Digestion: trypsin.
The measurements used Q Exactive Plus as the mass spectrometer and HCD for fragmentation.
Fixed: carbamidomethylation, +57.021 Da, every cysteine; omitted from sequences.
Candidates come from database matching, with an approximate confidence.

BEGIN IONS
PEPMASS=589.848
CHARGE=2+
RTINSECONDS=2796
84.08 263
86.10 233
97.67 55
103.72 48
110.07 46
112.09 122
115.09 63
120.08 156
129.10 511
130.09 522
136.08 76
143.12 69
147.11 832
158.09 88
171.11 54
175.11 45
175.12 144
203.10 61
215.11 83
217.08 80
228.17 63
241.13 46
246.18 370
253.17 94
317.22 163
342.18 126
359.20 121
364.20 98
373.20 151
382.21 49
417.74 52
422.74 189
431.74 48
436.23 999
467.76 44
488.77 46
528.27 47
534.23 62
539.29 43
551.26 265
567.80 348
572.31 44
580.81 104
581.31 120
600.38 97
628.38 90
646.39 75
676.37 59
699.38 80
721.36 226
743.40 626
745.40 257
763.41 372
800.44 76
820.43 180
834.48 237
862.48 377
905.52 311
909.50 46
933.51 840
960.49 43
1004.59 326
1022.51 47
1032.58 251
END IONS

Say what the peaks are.
| m/z | ion |
|---|---|
| 147.11 | y1 |
| 246.18 | y2 |
| 317.22 | y3 |
| 909.50 | y9 |
| 676.37 | b6 |
| 763.41 | b7 |
| 382.21 | b7++ |
| 862.48 | b8 |
| 431.74 | b8++ |
| 933.51 | b9 |
| 1032.58 | b10 |
| 129.10 | y1-H2O |
| 130.09 | y1-NH3 |
| 228.17 | y2-H2O |
| 417.74 | y8-H2O++ |
| 253.17 | b2-NH3 |
| 745.40 | b7-H2O |
| 373.20 | b7-H2O++ |
| 422.74 | b8-H2O++ |
| 834.48 | a8 |
| 905.52 | a9 |
| 1004.59 | a10 |
| 143.12 | internal VA-CO |
| 171.11 | internal VA |
| 84.08 | immonium K-NH3 |
| 86.10 | immonium L/I |
| 112.09 | immonium R-NH3 |
| 120.08 | immonium F |

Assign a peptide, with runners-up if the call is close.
{"IRGTFTSVAVK": 0.99}

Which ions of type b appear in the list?
b6, b7, b8, b9 and b10.